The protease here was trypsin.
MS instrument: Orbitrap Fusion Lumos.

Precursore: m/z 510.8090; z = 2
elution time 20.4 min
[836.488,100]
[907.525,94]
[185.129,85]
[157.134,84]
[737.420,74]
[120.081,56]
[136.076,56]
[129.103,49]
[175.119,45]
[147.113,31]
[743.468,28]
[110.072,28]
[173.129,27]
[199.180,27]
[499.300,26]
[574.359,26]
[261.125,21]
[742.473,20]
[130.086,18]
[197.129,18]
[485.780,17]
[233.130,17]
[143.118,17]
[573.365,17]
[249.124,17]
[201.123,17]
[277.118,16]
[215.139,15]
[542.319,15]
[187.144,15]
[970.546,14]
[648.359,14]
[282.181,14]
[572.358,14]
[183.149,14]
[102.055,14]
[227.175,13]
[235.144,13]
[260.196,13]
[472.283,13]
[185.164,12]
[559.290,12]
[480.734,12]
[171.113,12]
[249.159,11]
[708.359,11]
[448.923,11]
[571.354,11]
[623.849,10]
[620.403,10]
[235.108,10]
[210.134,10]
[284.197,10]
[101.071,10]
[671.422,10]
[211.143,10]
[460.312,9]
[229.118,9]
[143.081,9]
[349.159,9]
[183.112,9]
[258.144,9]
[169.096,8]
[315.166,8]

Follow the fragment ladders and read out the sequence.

Precursor (2+) at m/z 510.8090: neutral mass 1019.603 Da.

Beginning at water plus a proton (19.018), read the y ions from the C-terminus:
y1 147.113: +128.095 = K
y2 260.196: +113.083 = L/I
y4 460.312: +200.116 = a mass that would fit L/I + S, or T + V
y5 574.359: +114.047 = N
y6 737.420: +163.061 = Y
y7 836.488: +99.068 = V
y8 907.525: +71.037 = A
Interval from the last y ion to the full peptide (MH+): 113.09 = L/I

b series, read from the N-terminus, starting from a proton (1.007):
b2 185.129: +184.122 = a mass that would fit A + L/I
b3 284.197: +99.068 = V

So far the sequence reads LAVYN<gap 200.116>LK, with masses in place of the unread parts. I and L are not distinguished.

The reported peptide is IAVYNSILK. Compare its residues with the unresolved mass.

- SI: calculated 200.116, observed 200.116
Total: 1019.602 Da calculated, 1019.603 Da from the precursor.

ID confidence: firm
Fragment matches:
mz,ion
147.113,y1+
260.196,y2+
460.312,y4+
574.359,y5+
737.420,y6+
836.488,y7+
907.525,y8+
185.129,b2+
284.197,b3+
129.103,y1-H2O+
130.086,y1-NH3+
157.134,a2+
143.118,internal-AV-CO
171.113,internal-AV
173.129,internal-SI-CO
183.112,internal-SI-H2O
199.180,internal-IL-CO
201.123,internal-SI
227.175,internal-IL
315.166,internal-NSI
136.076,immonium Y